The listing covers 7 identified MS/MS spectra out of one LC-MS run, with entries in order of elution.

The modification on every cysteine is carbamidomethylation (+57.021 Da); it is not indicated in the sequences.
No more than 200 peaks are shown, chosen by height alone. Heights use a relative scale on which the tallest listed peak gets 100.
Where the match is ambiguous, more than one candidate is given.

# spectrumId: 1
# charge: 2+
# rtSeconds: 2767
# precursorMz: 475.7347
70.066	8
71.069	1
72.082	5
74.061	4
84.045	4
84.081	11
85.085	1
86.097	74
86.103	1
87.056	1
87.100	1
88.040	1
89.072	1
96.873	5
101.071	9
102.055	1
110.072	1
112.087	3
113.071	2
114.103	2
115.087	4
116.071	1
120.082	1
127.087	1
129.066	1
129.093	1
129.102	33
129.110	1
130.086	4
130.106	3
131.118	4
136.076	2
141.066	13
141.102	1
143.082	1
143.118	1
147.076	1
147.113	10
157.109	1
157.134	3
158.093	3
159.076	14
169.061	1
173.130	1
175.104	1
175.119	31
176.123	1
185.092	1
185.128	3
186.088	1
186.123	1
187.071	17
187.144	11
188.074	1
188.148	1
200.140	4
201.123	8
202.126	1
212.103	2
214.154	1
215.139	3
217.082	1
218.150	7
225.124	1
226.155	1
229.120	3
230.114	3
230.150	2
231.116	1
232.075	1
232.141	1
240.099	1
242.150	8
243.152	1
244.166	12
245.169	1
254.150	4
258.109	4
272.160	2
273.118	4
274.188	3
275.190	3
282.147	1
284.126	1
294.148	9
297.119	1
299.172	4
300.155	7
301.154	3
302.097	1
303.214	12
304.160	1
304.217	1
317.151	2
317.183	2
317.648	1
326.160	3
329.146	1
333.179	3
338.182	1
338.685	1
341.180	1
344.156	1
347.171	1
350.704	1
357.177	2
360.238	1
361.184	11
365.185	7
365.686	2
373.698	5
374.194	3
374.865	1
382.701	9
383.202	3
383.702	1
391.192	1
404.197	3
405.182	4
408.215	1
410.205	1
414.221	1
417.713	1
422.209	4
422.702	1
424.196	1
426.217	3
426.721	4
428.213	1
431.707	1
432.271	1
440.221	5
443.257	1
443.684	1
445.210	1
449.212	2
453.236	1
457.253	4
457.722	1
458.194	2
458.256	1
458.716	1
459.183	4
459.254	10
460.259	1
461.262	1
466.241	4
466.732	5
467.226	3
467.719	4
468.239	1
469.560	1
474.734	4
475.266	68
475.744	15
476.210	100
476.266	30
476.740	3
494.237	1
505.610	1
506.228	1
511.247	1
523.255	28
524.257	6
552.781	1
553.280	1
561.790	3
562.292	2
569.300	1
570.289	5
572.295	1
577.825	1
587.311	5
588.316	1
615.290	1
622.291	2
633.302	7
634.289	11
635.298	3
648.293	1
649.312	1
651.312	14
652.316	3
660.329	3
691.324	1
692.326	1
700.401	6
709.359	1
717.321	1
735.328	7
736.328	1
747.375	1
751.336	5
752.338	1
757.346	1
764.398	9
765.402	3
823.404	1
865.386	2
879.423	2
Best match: ADLQTQM[+15.9949]K [high, 99%]
Modifications: oxidation on M7
Ion assignments:
- 74.061: immonium T
- 84.045: immonium Q-NH3
- 84.081: immonium K-NH3
- 85.085: immonium K-NH3 isotope
- 86.097: immonium L/I
- 87.100: immonium L/I isotope
- 88.040: immonium D
- 101.071: immonium Q
- 129.102: y1-H2O
- 130.086: y1-NH3
- 130.106: y1-H2O isotope
- 147.113: y1
- 159.076: a2
- 169.061: b2-H2O
- 187.071: b2
- 188.074: b2 isotope
- 201.123: int. DL-CO
- 202.126: int. DL-CO isotope
- 212.103: int. QT-H2O
- 214.154: int. LQ-CO
- 229.120: int. DL
- 230.114: int. QT
- 230.150: y2-CH4SO
- 231.116: int. QT isotope
- 242.150: int. LQ
- 243.152: int. LQ isotope
- 272.160: a3
- 282.147: b3-H2O
- 294.148: y2
- 300.155: b3
- 317.151: y5-H2O(2+)
- 317.648: y5-NH3(2+)
- 326.160: y5(2+)
- 350.704: y6-CH4SO(2+)
- 357.177: int. DLQ
- 373.698: y6-H2O(2+)
- 382.701: y6(2+)
- 383.202: y6(2+) isotope
- 383.702: y6(2+) 2nd isotope
- 404.197: y3-H2O
- 405.182: y3-NH3
- 410.205: b4-H2O
- 422.209: y3
- 428.213: b4
- 431.707: y7-NH3(2+)
- 459.254: y4-CH4SO
- 460.259: y4-CH4SO isotope
- 466.732: precursor-H2O(2+)
- 506.228: y4-NH3
- 511.247: b5-H2O
- 523.255: y4
- 524.257: y4 isotope
- 587.311: y5-CH4SO
- 588.316: y5-CH4SO isotope
- 633.302: y5-H2O
- 634.289: y5-NH3
- 635.298: y5-NH3 isotope
- 651.312: y5
- 652.316: y5 isotope
- 700.401: y6-CH4SO
- 747.375: y6-NH3
- 764.398: y6
- 765.402: y6 isotope
- 879.423: y7

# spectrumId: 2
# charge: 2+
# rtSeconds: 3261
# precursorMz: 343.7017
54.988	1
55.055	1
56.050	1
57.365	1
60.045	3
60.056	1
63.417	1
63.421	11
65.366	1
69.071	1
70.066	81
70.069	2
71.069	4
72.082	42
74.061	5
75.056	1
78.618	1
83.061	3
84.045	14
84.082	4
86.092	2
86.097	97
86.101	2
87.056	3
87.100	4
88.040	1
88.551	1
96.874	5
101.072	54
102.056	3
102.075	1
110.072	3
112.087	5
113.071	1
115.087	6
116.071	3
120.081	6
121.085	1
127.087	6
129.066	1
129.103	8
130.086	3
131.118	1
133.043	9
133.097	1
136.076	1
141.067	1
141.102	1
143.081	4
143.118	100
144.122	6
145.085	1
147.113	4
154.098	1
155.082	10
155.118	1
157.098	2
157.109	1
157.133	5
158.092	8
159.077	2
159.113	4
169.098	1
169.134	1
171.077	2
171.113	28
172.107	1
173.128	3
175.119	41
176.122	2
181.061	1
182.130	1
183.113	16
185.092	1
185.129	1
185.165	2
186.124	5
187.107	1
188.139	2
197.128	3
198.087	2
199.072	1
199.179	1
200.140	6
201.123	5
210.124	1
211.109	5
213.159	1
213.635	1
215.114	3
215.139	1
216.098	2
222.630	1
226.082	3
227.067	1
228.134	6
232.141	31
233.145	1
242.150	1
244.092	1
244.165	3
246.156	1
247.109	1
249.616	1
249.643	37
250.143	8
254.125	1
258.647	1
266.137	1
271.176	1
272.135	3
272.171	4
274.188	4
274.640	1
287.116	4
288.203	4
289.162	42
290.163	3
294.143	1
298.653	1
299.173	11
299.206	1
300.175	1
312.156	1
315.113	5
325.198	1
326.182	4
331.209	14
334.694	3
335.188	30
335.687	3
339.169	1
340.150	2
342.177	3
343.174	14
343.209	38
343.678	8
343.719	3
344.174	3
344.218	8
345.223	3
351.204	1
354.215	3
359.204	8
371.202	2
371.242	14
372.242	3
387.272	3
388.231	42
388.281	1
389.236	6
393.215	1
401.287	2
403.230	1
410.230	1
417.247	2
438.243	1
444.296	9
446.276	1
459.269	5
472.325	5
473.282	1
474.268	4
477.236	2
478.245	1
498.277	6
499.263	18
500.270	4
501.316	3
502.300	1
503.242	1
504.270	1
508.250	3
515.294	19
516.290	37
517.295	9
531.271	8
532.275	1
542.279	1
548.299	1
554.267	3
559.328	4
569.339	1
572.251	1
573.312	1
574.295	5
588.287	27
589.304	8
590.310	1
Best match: GLQVGGR [high, 98%]
Modifications: none
Ion assignments:
- 72.082: immonium V
- 84.045: immonium Q-NH3
- 86.097: immonium L/I
- 87.100: immonium L/I isotope
- 101.072: immonium Q
- 102.075: immonium Q isotope
- 112.087: immonium R-NH3
- 129.103: int. VG-CO
- 143.118: a2
- 144.122: a2 isotope
- 157.098: int. VG
- 157.109: y1-H2O
- 158.092: y1-NH3
- 171.113: b2
- 175.119: y1
- 176.122: y1 isotope
- 200.140: int. QV-CO
- 215.114: y2-NH3
- 228.134: int. QV
- 232.141: y2
- 233.145: y2 isotope
- 242.150: int. LQ
- 258.647: y5(2+)
- 271.176: a3
- 272.135: y3-NH3
- 289.162: y3
- 290.163: y3 isotope
- 299.173: b3
- 300.175: b3 isotope
- 334.694: precursor-H2O(2+)
- 335.188: precursor-NH3(2+)
- 335.687: precursor-NH3(2+) isotope
- 342.177: int. QVGG
- 371.202: y4-NH3
- 388.231: y4
- 389.236: y4 isotope
- 499.263: y5-NH3
- 500.270: y5-NH3 isotope
- 516.290: y5
- 517.295: y5 isotope

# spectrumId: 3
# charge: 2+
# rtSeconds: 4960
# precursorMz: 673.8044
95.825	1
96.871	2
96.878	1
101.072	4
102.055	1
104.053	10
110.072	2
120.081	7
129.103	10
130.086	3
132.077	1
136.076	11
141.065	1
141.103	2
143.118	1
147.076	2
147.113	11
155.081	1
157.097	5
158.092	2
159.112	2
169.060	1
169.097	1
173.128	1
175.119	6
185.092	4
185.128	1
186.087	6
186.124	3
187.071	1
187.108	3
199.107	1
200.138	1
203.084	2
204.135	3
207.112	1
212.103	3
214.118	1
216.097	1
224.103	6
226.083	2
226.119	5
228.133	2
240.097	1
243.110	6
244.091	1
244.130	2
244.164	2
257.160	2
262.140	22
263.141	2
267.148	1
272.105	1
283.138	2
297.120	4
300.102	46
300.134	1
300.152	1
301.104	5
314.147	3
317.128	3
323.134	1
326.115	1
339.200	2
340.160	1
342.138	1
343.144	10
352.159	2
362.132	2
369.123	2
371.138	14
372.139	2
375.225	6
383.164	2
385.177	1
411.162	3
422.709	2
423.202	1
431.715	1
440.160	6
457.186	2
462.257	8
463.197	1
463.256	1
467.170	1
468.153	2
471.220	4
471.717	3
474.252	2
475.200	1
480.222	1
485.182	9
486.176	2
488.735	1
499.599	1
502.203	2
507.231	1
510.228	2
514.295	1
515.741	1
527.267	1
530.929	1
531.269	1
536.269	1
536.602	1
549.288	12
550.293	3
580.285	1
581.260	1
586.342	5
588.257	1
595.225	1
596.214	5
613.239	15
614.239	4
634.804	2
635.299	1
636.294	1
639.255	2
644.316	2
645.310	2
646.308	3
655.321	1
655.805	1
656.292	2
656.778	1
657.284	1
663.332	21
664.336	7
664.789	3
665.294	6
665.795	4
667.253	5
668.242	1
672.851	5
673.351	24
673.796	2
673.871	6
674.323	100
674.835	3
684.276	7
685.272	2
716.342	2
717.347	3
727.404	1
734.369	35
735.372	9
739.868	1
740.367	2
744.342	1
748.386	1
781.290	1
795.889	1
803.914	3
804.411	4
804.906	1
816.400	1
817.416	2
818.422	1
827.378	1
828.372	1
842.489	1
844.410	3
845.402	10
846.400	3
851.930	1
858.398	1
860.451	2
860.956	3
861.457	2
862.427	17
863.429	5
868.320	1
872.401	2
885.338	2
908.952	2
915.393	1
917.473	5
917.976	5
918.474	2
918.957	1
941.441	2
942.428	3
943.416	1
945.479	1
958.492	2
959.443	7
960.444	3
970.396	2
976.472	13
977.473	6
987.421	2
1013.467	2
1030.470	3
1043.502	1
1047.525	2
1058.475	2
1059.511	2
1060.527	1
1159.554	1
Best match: [-17.0265]-QGMANQANSSIDK [high, 99%]
Modifications: cyclisation to pyroglutamate on the N-terminus
Ion assignments:
- 101.072: immonium Q
- 104.053: immonium M
- 129.103: y1-H2O
- 130.086: y1-NH3
- 141.065: a2
- 147.113: y1
- 158.092: int. AN-CO
- 169.060: b2
- 186.087: int. AN
- 203.084: int. MA
- 243.110: int. NQ
- 244.130: y2-H2O
- 262.140: y2
- 263.141: y2 isotope
- 272.105: a3
- 300.102: b3
- 301.104: b3 isotope
- 314.147: int. ANQ
- 317.128: int. MAN
- 343.144: a4
- 371.138: b4
- 372.139: b4 isotope
- 375.225: y3
- 422.709: y8-H2O(2+)
- 423.202: y8-NH3(2+)
- 431.715: y8(2+)
- 457.186: a5
- 462.257: y4
- 463.256: y4 isotope
- 467.170: b5-H2O
- 468.153: b5-NH3
- 480.222: y9-NH3(2+)
- 485.182: b5
- 488.735: y9(2+)
- 515.741: y10-NH3(2+)
- 549.288: y5
- 550.293: y5 isotope
- 581.260: y11-NH3(2+)
- 595.225: b6-H2O
- 596.214: b6-NH3
- 613.239: b6
- 614.239: b6 isotope
- 646.308: y6-NH3
- 663.332: y6
- 664.336: y6 isotope
- 665.294: precursor-NH3(2+)
- 665.795: precursor-NH3(2+) isotope
- 667.253: b7-NH3
- 684.276: b7
- 717.347: y7-NH3
- 734.369: y7
- 735.372: y7 isotope
- 781.290: b8-NH3
- 844.410: y8-H2O
- 845.402: y8-NH3
- 846.400: y8-NH3 isotope
- 862.427: y8
- 863.429: y8 isotope
- 868.320: b9-NH3
- 959.443: y9-NH3
- 960.444: y9-NH3 isotope
- 976.472: y9
- 977.473: y9 isotope

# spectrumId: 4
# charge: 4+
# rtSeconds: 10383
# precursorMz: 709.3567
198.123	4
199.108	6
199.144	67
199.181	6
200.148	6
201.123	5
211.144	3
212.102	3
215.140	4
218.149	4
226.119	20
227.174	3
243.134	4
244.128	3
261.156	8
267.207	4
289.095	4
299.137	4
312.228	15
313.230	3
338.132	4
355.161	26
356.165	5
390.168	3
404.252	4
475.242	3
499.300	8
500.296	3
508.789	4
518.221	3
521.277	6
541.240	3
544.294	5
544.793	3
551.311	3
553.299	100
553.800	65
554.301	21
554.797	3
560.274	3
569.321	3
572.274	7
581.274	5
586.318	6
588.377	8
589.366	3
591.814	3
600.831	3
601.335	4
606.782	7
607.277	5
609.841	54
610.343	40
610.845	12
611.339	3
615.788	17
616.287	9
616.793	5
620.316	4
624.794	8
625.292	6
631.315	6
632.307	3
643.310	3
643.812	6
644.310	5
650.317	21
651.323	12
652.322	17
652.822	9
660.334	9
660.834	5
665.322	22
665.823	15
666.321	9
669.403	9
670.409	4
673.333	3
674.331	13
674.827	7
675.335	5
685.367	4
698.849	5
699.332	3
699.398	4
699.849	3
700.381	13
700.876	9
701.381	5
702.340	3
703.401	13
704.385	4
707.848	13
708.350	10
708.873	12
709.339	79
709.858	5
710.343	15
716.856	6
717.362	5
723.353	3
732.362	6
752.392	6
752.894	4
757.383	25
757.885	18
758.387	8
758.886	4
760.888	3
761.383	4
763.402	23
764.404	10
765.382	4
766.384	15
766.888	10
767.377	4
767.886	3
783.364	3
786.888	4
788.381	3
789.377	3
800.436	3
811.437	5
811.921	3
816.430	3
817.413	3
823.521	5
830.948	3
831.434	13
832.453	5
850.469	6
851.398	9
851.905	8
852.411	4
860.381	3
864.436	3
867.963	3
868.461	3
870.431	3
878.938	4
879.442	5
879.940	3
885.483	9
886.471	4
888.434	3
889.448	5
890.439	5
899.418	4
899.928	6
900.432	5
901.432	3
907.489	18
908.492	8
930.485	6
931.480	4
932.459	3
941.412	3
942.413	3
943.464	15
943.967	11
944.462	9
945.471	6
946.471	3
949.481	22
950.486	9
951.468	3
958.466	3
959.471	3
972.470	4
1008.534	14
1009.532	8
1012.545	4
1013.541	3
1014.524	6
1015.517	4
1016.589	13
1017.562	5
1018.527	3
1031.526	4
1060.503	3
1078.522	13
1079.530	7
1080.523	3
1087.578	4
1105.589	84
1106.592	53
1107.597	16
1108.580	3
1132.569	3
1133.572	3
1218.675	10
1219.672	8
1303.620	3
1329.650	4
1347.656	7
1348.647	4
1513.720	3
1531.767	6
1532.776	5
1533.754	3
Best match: AIPNTHLVMHGSSSVPQEWLEM[+15.9949]INK [fairly high, 90%]
Modifications: oxidation on M22
Ion assignments:
- 244.128: y2-NH3
- 261.156: y2
- 475.242: y7(2+)
- 521.277: y4
- 586.318: y5-CH4SO
- 632.307: y5-H2O
- 643.310: y10-H2O(2+)
- 643.812: y10-NH3(2+)
- 644.310: y10-NH3(2+) isotope
- 650.317: y5
- 651.323: y5 isotope
- 652.322: y10(2+)
- 652.822: y10(2+) isotope
- 673.333: b13(2+)
- 716.856: b14(2+)
- 717.362: b14(2+) isotope
- 757.383: b15-H2O(2+)
- 757.885: b15-H2O(2+) isotope
- 758.387: b15-H2O(2+) 2nd isotope
- 758.886: b15-H2O(2+) 3rd isotope
- 763.402: y6
- 764.404: y6 isotope
- 766.384: b15(2+)
- 766.888: b15(2+) isotope
- 870.431: b17-NH3(2+)
- 878.938: b17(2+)
- 879.442: b17(2+) isotope
- 879.940: b17(2+) 2nd isotope
- 885.483: y7-CH4SO
- 932.459: y7-NH3
- 943.464: b18(2+)
- 943.967: b18(2+) isotope
- 944.462: b18(2+) 2nd isotope
- 945.471: precursor(3+)
- 949.481: y7
- 950.486: y7 isotope
- 1014.524: y8-CH4SO
- 1060.503: y8-H2O
- 1078.522: y8
- 1079.530: y8 isotope
- 1080.523: y8 2nd isotope
- 1531.767: b15
- 1532.776: b15 isotope

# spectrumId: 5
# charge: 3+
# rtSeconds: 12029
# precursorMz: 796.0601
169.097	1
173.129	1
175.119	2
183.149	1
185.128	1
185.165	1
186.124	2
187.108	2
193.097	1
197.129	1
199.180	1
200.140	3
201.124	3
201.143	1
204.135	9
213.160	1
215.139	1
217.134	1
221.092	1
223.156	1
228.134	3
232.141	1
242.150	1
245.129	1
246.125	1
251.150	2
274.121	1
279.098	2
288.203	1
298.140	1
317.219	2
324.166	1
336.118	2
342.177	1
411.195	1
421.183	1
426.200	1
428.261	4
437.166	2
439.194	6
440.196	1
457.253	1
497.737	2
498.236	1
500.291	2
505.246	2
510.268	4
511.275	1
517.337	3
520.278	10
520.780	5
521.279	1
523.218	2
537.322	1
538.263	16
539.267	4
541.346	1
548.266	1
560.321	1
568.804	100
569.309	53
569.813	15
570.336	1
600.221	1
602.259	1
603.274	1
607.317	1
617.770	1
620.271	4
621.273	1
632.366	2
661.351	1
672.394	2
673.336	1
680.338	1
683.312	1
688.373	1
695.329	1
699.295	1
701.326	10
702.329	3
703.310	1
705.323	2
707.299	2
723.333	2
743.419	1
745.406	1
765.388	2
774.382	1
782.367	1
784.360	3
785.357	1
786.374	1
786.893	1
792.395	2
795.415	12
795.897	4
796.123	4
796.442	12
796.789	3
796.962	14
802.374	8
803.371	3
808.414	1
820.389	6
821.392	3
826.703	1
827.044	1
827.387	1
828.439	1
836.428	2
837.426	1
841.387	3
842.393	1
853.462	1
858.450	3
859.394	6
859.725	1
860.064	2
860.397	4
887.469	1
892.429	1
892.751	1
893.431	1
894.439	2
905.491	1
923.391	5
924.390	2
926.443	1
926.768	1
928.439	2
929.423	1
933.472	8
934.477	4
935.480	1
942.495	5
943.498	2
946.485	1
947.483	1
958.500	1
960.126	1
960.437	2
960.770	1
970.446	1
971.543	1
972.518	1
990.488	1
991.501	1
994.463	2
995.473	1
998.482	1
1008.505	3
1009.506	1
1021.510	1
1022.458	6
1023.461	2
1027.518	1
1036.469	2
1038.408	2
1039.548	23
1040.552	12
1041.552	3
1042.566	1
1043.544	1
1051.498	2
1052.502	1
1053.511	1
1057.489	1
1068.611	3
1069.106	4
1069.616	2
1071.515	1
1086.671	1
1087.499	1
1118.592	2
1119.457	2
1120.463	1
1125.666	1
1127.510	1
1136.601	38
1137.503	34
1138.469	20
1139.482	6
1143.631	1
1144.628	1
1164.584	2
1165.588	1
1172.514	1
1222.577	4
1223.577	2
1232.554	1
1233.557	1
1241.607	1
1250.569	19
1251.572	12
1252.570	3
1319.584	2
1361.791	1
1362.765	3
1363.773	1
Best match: VDSHVYTGYDIPPFYDSLIGK [high, 99%]
Modifications: none
Ion assignments:
- 173.129: int. SL-CO
- 186.124: y2-H2O
- 187.108: a2
- 193.097: int. GY-CO
- 201.124: int. SL
- 204.135: y2
- 217.134: int. PF-CO
- 221.092: int. GY
- 245.129: int. PF
- 279.098: int. YD
- 317.219: y3
- 324.166: int. SHV
- 336.118: int. GYD
- 421.183: b4-H2O
- 437.166: int. TGYD
- 439.194: b4
- 440.196: b4 isotope
- 505.246: int. PPFY
- 510.268: a5
- 511.275: a5 isotope
- 517.337: y5
- 520.278: y9(2+)
- 520.780: y9(2+) isotope
- 521.279: y9(2+) 2nd isotope
- 523.218: int. PFYD
- 538.263: b5
- 539.267: b5 isotope
- 568.804: y10(2+)
- 569.309: y10(2+) isotope
- 569.813: y10(2+) 2nd isotope
- 620.271: int. PPFYD
- 621.273: int. PPFYD isotope
- 632.366: y6
- 673.336: a6
- 683.312: b6-H2O
- 701.326: b6
- 702.329: b6 isotope
- 723.333: int. PFYDSL
- 774.382: a7
- 784.360: b7-H2O
- 785.357: b7-H2O isotope
- 802.374: b7
- 803.371: b7 isotope
- 841.387: b8-H2O
- 842.393: b8-H2O isotope
- 859.394: b8
- 860.397: b8 isotope
- 942.495: y8
- 943.498: y8 isotope
- 994.463: a9
- 995.473: a9 isotope
- 1022.458: b9
- 1023.461: b9 isotope
- 1039.548: y9
- 1040.552: y9 isotope
- 1041.552: y9 2nd isotope
- 1118.592: y10-H2O
- 1136.601: y10
- 1222.577: a11
- 1223.577: a11 isotope
- 1232.554: b11-H2O
- 1233.557: b11-H2O isotope
- 1250.569: b11
- 1251.572: b11 isotope
- 1252.570: b11 2nd isotope

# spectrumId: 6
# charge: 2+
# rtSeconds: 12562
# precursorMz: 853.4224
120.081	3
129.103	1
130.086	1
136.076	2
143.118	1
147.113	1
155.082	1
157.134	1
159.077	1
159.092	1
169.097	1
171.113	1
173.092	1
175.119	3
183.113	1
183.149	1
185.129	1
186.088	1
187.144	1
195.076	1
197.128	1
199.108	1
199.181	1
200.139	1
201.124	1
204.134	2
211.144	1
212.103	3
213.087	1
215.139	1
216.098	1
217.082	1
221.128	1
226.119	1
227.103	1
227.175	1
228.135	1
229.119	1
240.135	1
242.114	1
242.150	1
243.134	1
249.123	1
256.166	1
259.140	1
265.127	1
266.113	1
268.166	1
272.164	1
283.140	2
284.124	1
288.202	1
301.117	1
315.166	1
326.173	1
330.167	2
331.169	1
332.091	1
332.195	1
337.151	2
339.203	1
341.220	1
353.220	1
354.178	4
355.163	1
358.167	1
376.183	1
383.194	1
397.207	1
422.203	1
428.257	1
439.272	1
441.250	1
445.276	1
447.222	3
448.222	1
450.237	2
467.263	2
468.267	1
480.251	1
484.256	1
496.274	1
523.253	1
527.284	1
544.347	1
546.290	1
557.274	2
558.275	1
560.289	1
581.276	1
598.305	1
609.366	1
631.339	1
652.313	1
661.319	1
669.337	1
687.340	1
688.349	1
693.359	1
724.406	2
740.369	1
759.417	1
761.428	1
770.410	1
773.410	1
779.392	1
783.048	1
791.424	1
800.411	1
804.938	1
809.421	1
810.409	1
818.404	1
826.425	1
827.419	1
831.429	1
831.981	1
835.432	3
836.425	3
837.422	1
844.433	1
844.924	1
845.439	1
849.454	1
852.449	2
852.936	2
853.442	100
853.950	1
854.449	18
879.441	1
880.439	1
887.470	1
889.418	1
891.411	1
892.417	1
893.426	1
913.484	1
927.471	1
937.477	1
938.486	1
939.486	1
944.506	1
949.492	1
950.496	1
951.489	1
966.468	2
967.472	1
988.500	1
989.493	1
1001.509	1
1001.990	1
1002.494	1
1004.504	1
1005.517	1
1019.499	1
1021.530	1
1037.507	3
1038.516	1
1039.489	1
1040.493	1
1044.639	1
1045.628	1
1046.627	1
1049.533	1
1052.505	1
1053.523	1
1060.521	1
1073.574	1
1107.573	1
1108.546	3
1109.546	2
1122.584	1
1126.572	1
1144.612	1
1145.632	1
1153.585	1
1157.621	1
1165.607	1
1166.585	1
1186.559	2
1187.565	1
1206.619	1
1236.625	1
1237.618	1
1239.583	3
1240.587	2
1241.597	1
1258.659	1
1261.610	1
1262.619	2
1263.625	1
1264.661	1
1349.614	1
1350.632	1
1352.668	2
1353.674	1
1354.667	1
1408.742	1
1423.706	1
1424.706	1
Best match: NPAALMAASWFVAGDGK [high, 99%]
Modifications: none
Ion assignments:
- 120.081: immonium F
- 129.103: y1-H2O
- 130.086: y1-NH3
- 147.113: y1
- 159.092: immonium W
- 195.076: b2-NH3
- 204.134: y2
- 212.103: b2
- 228.135: int. VAG
- 240.135: int. PAA
- 256.166: int. AAL
- 265.127: b3-H2O
- 266.113: b3-NH3
- 283.140: b3
- 301.117: int. AGDG
- 337.151: b4-NH3
- 353.220: int. PAAL
- 354.178: b4
- 376.183: y4
- 447.222: y5
- 448.222: y5 isotope
- 450.237: b5-NH3
- 467.263: b5
- 468.267: b5 isotope
- 484.256: int. PAALM
- 546.290: y6
- 581.276: b6-NH3
- 598.305: b6
- 652.313: b7-NH3
- 669.337: b7
- 693.359: y7
- 879.441: y8
- 880.439: y8 isotope
- 966.468: y9
- 967.472: y9 isotope
- 1019.499: y10-H2O
- 1037.507: y10
- 1038.516: y10 isotope
- 1108.546: y11
- 1109.546: y11 isotope
- 1239.583: y12
- 1240.587: y12 isotope
- 1241.597: y12 2nd isotope
- 1352.668: y13
- 1353.674: y13 isotope
- 1354.667: y13 2nd isotope
- 1423.706: y14
- 1424.706: y14 isotope

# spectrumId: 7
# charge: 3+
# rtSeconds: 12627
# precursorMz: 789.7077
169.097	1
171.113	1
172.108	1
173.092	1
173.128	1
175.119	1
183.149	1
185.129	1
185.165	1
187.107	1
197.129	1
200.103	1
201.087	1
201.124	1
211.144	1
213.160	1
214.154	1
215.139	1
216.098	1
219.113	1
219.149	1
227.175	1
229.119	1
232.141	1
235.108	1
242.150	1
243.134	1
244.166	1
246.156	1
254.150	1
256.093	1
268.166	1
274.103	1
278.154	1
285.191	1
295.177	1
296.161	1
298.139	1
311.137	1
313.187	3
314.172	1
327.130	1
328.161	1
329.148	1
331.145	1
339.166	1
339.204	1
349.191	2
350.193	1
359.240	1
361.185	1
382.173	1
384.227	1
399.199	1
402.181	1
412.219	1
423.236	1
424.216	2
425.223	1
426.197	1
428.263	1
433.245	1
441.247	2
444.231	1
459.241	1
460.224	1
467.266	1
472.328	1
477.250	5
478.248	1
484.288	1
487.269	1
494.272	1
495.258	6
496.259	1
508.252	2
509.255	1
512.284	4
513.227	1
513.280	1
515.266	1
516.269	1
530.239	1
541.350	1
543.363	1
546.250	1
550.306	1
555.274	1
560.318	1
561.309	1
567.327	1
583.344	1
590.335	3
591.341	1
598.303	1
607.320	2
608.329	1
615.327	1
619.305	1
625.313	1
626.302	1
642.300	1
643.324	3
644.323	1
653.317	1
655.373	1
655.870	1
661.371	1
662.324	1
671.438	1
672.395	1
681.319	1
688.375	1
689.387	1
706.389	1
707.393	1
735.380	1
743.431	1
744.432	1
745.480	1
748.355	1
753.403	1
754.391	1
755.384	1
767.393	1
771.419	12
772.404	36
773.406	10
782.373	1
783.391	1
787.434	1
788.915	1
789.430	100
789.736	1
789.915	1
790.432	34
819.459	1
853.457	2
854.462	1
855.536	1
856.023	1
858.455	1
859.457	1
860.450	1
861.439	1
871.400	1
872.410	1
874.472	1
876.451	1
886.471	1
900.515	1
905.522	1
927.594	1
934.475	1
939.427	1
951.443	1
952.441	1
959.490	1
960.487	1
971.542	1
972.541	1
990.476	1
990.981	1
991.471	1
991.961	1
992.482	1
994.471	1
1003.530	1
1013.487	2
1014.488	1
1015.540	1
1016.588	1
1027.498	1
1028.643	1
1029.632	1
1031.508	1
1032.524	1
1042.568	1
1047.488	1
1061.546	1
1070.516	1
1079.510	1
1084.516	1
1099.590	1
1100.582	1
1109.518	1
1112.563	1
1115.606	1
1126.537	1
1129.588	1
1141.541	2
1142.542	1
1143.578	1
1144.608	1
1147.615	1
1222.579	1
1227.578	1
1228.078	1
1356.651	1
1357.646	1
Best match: IVGYDAYTQSQGACFVVFEGR [fairly high, 90%]
Modifications: only the fixed ones
Ion assignments:
- 175.119: y1
- 185.165: a2
- 213.160: b2
- 232.141: y2
- 361.185: y3
- 433.245: b4
- 508.252: y4
- 509.255: y4 isotope
- 607.320: y5
- 608.329: y5 isotope
- 619.305: b6
- 626.302: y11-H2O(2+)
- 688.375: y6-H2O
- 706.389: y6
- 707.393: y6 isotope
- 782.373: b7
- 853.457: y7
- 854.462: y7 isotope
- 1013.487: y8
- 1014.488: y8 isotope
- 1084.516: y9
- 1141.541: y10
- 1142.542: y10 isotope

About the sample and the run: Experimental condition: organism: Synechococcus; treatment: cyanophage infection. The digesting enzyme was trypsin. Fragmentation: HCD; instrument: Q Exactive.